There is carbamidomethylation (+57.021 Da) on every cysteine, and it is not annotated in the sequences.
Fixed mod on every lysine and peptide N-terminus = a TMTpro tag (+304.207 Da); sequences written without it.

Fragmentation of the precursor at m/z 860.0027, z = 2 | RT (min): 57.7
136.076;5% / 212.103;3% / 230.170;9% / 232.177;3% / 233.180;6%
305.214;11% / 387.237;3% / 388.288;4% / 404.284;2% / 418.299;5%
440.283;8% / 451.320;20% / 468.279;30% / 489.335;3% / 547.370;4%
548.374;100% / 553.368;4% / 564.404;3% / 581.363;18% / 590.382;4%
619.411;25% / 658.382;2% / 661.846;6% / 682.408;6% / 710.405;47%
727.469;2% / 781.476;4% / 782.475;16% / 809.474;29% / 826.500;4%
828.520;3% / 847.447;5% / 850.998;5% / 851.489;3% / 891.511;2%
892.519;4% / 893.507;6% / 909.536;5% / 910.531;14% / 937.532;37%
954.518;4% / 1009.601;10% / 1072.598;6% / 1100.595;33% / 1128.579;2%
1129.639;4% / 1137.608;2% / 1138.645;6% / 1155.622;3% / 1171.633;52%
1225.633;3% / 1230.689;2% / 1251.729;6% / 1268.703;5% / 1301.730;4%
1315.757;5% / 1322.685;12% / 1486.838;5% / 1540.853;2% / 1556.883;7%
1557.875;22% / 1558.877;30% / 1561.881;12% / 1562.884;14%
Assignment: YLEVQYAPK, 99%
Mods: only the fixed ones; Molecular formula: C69[13C]14H129N13[15N]4O21; Precursor mass error: +0.5 ppm; Matched intensity: 70%; Bonds covered: 8 of 8; From protein: Neural cell adhesion molecule 1 (Ncam1, A0A0A6YY91); Protein's organism: Mus musculus; Neutral mass: 1717.991 Da; Residues whose order the peaks leave open: none
Assigned peaks: 136.076 is imm Y, 305.214 is whole tag, 440.283 is a1, 451.320 is y1, 468.279 is b1, 548.374 is y2, 553.368 is a2, 581.363 is b2, 619.411 is y3, 682.408 is a3, 710.405 is b3, 781.476 is a4, 782.475 is y4, 809.474 is b4, 850.998 is prec-H2O++, 851.489 is prec-NH3++, 893.507 is y5-NH3, 909.536 is a5, 910.531 is y5, 937.532 is b5, 1009.601 is y6, 1072.598 is a6, 1100.595 is b6, 1138.645 is y7, 1171.633 is b7, 1251.729 is y8

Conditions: Sample origin: Mus musculus. Conditions of this sample: extract: streptavidin-enriched biotinylated proteins; fraction: fraction 7. Digestion protease: trypsin. How were the ions fragmented? By HCD.